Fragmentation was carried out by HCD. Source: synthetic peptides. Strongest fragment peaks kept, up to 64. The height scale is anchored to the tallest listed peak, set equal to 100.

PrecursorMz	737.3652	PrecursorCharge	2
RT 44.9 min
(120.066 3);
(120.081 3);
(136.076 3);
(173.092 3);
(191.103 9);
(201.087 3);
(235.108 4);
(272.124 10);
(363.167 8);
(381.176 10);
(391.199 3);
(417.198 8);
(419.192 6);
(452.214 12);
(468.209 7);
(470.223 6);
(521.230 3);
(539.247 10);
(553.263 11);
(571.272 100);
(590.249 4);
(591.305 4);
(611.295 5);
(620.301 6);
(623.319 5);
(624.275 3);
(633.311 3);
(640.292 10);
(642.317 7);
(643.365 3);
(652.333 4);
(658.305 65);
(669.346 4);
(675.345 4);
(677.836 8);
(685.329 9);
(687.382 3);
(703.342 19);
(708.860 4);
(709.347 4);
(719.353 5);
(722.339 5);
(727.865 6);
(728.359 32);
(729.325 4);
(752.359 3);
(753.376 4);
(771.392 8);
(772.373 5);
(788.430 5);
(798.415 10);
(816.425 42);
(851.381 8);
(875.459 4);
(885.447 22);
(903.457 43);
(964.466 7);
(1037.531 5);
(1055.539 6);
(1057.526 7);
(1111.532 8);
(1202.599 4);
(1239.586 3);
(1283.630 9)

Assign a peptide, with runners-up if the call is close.
EAAFGGGLLSPGPEAT
Estimated confidence: confident

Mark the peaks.
120.066 y1, 120.081 Imm-F, 173.092 a2, 191.103 y2, 201.087 b2, 272.124 b3, 381.176 int PGPE, 391.199 a4, 417.198 y4, 419.192 b4, 452.214 int PGPEA, 553.263 y6-H2O, 571.272 y6, 640.292 y7-H2O, 658.305 y7, 675.345 a8, 685.329 b8-H2O, 703.342 b8, 728.359 precursor-H2O++, 753.376 y8-H2O, 771.392 y8, 788.430 a9, 798.415 b9-H2O, 816.425 b9, 875.459 a10, 885.447 b10-H2O, 903.457 b10, 1037.531 y12-H2O, 1055.539 y12, 1057.526 b12, 1202.599 y13, 1283.630 b14

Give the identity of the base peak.
m/z 571.272 = y6; the last 6 residues (PGPEAT), charge 1+.

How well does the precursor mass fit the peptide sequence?
Calc. m/z 737.3646, error +0.8 ppm.

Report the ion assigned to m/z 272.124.
The ion b3 accounts for m/z 272.124: the first 3 residues (EAA), charge 1+.